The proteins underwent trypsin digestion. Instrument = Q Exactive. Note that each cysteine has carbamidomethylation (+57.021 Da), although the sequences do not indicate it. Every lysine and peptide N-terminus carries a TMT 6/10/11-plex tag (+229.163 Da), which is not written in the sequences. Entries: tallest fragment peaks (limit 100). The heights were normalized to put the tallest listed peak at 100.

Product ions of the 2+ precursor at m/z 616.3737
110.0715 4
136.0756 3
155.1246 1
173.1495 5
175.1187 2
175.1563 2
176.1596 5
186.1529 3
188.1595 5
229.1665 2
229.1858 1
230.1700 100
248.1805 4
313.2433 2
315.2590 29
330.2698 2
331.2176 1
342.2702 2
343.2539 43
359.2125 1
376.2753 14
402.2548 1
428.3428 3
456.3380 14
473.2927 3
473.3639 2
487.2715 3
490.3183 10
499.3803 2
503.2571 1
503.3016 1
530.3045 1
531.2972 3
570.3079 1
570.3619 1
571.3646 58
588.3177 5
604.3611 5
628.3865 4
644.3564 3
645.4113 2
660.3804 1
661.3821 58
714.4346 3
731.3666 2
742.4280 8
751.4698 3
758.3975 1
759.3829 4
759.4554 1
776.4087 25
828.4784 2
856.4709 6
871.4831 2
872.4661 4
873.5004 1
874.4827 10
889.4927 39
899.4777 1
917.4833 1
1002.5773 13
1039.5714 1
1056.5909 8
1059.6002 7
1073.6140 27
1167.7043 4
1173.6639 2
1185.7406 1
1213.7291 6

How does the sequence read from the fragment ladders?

The precursor is at m/z 616.3737, its charge is 2+, and its neutral mass is 1230.733 Da.

y series, read from the C-terminus, beginning at water plus a proton (19.018):
y1 376.2753: +357.2575 = K(+229.16)
y2 490.3183: +114.0430 = N
y3 604.3611: +114.0428 = N
y4 661.3821: +57.0210 = G
y5 776.4087: +115.0266 = D
y6 889.4927: +113.0840 = L/I
From the final y ion to the full peptide (MH+): 342.25 = L/I with the terminal +229.16

b series from the N-terminal end, starting value H+ (1.007):
b1 343.2539: +342.2466 = L/I with the terminal +229.16
b2 456.3380: +113.0841 = L/I
b3 571.3646: +115.0266 = D
b4 628.3865: +57.0219 = G
b5 742.4280: +114.0415 = N
b6 856.4709: +114.0429 = N
Step from the last b ion to MH+ less water: 357.26 = K(+229.16)

The peptide comes out as ILDGNNK, calculated mass 1230.734 Da. The mass differences alone cannot distinguish L from I.

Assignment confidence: 99%
Peaks accounted for: tag ion 230.1700, y4 661.3821, b3 571.3646, b1 343.2539, y6 889.4927, a1 315.2590, y5 776.4087, y1 376.2753, b2 456.3380, y2 490.3183, b5 742.4280, b6 856.4709, y3 604.3611, b4 628.3865, y6-NH3 872.4661, y5-NH3 759.3829, y4-NH3 644.3564, a2 428.3428, y2-NH3 473.2927, a5 714.4346, a6 828.4784, y6-H2O 871.4831, y5-H2O 758.3975